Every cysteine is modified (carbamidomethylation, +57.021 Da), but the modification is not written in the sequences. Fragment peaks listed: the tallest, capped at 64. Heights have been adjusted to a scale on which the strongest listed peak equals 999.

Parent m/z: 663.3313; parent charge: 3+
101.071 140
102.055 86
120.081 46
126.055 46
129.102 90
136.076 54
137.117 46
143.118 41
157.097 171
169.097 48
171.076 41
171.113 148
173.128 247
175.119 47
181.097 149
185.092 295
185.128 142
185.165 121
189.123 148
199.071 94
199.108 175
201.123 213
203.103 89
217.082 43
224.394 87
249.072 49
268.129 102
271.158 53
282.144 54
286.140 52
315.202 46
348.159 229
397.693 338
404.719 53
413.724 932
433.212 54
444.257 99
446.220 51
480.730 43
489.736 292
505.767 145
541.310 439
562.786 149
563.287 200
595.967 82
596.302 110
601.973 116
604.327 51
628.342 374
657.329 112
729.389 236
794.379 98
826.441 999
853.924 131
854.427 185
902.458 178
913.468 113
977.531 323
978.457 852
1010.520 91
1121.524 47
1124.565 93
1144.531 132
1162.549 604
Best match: (ac)-AAPPARADADPSPTSPPTAR [99%]
Mods: acetylation on the N-terminus
Elemental formula: C84H134N26O30
Calculated monoisotopic mass: 1986.9759 Da
Source protein: Uridine-cytidine kinase-like 1 (UCKL1, Q9NWZ5)
Position in protein: 2-21
Protein's organism: Homo sapiens
Observed mass: 1986.972 Da
What each peak is:
y8: 826.441
y8^2: 413.724
b10: 978.457
b12: 1162.549
y5: 541.310
y6: 628.342
b2: 185.092
b10^2: 489.736
y7: 729.389
y17^2 isotope: 854.427
y18^2: 902.458
int. PT: 199.108
a2: 157.097
int. PT-H2O: 181.097
int. PT-CO: 171.113
y10^2: 505.767
b12-H2O: 1144.531
y17^2: 853.924
y18^3: 601.973
y9: 913.468
parent-H2O^3: 657.329
int. SPT-H2O: 268.129
y4: 444.257
y10: 1010.520
b3: 282.144
y5^2: 271.158
y8-H2O^2: 404.719
int. SPT: 286.140
int. AP: 169.097
y1: 175.119
b10-H2O^2: 480.730

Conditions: Sample species: Homo sapiens. Sample details: material: cells; strain: 143B.TK- and its rho0 derivative (mixed); method: SILAC labelling, Q Exactive; silac mix: rho0 cells versus parental 143B.TK- cells. Digestion protease: trypsin. Tandem mass spectra were obtained by HCD.